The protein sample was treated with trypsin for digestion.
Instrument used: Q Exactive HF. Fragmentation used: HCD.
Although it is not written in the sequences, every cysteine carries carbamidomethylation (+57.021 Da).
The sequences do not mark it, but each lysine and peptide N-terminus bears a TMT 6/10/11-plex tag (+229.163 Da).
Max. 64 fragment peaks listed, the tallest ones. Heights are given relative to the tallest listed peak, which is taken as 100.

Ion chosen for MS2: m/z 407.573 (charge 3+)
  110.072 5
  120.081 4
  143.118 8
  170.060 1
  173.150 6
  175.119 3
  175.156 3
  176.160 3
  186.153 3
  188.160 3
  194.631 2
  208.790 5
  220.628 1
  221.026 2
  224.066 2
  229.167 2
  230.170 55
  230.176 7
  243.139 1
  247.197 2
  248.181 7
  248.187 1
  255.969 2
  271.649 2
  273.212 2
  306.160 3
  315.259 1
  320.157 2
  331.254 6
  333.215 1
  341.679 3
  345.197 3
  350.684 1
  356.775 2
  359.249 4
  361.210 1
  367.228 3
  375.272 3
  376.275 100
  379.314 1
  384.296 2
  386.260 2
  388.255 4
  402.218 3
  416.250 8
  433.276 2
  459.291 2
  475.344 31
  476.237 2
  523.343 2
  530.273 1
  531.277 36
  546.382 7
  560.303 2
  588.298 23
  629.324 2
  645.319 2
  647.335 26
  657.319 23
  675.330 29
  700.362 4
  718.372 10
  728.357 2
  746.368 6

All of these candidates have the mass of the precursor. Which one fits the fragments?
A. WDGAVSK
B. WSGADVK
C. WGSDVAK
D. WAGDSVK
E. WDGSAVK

Chosen: E (WDGSAVK).

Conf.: 0.99
Ions assigned:
- y1, 376.275
- y2, 475.344
- y3, 546.382
- b1, 416.250
- b2, 531.277
- b3, 588.298
- b4, 675.330
- b5, 746.368
- y1-17, 359.249
- b4-18, 657.319
- b5-18, 728.357
- a1, 388.255
- a3, 560.303
- a4, 647.335
- a5, 718.372
- intact tag, 230.170